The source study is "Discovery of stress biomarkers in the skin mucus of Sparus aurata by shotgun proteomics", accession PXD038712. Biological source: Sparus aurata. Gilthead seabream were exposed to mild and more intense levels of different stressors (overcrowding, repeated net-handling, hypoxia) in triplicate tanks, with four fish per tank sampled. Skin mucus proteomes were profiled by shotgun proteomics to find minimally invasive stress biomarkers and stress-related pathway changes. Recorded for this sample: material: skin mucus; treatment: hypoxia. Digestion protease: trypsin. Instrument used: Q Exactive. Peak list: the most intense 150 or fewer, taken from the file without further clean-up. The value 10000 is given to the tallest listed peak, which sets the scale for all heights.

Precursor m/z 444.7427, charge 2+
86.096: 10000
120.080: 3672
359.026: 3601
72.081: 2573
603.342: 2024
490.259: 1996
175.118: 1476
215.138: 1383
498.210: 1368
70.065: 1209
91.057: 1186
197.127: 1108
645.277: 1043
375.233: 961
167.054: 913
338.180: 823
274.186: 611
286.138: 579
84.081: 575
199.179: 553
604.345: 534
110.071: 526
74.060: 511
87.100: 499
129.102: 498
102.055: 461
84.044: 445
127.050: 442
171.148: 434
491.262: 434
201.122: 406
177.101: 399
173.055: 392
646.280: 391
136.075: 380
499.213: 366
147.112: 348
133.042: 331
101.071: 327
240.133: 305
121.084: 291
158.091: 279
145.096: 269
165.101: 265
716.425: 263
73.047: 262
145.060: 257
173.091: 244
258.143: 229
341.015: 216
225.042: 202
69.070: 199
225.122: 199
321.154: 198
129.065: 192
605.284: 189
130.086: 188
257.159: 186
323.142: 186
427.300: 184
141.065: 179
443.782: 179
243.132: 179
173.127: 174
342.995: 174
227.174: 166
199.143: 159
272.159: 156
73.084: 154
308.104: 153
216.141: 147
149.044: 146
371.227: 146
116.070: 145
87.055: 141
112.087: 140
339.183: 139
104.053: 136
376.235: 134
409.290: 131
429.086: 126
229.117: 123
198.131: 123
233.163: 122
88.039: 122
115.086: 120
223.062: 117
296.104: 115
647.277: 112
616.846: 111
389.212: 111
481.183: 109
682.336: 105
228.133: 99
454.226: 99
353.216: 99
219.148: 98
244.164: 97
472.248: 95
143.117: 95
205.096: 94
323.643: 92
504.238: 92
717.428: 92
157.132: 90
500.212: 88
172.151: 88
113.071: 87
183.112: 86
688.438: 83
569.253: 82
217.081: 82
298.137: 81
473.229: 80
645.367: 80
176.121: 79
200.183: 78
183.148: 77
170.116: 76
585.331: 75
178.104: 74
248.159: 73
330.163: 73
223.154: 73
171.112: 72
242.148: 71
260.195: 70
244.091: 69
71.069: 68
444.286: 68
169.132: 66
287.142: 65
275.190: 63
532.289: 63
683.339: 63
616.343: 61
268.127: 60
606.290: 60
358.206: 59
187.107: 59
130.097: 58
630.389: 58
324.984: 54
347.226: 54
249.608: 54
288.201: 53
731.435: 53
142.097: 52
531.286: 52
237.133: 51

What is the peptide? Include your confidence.
GDILDTVR, probability 0.99

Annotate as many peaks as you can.
* 72.081 = V immonium
* 73.084 = V immonium 13C
* 74.060 = T immonium
* 86.096 = L/I immonium
* 87.100 = L/I immonium 13C
* 88.039 = D immonium
* 112.087 = R-NH3 immonium
* 145.060 = a2
* 158.091 = y1-NH3
* 173.055 = b2
* 173.127 = internal-TV-CO
* 175.118 = y1
* 176.121 = y1 13C
* 183.112 = internal-TV-H2O
* 199.179 = internal-IL-CO
* 200.183 = internal-IL-CO 13C
* 201.122 = internal-TV
* 217.081 = internal-DT
* 227.174 = internal-IL
* 229.117 = internal-DI
* 257.159 = y2-NH3
* 258.143 = a3
* 268.127 = b3-H2O
* 274.186 = y2
* 275.190 = y2 13C
* 286.138 = b3
* 287.142 = b3 13C
* 330.163 = internal-LDT
* 358.206 = y3-NH3
* 375.233 = y3
* 376.235 = y3 13C
* 472.248 = y4-H2O
* 473.229 = y4-NH3
* 490.259 = y4
* 491.262 = y4 13C
* 585.331 = y5-H2O
* 603.342 = y5
* 604.345 = y5 13C
* 716.425 = y6
* 717.428 = y6 13C